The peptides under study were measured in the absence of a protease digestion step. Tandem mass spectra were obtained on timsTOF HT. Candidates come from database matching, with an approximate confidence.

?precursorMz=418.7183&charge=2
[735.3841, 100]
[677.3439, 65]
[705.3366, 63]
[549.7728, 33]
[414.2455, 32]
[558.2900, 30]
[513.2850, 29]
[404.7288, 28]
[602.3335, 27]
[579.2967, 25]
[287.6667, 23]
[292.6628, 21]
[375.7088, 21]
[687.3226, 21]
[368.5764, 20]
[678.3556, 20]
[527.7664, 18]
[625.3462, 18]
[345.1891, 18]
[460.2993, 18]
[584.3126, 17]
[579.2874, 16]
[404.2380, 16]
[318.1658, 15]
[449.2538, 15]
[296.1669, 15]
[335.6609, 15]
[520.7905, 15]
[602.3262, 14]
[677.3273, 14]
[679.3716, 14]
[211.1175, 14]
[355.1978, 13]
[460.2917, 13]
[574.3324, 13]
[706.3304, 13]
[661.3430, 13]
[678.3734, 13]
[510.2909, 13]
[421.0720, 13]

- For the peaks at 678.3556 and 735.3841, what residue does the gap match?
  Subtraction gives 57.0285, which matches the residue mass of glycine (G) (57.0215).

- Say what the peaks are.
  579.29 y5 | 678.36 y6 | 735.38 y7 | 414.25 b4 | 602.33 b6 | 705.34 b7 | 661.34 y6-NH3 | 584.31 b6-H2O | 292.66 b6-H2O++ | 687.32 b7-H2O | 574.33 a6 | 677.34 a7 | 345.19 int. RTS

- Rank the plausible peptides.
  1. TGVRTSCL	99%

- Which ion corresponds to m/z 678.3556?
  Ion y6 is the peak at m/z 678.3556: the last 6 residues (VRTSCL), charge 1+.

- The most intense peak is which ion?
  The ion at m/z 735.3841 is y7, corresponding to the last 7 residues (GVRTSCL), charge 1+.

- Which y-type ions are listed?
  y5, y6 and y7.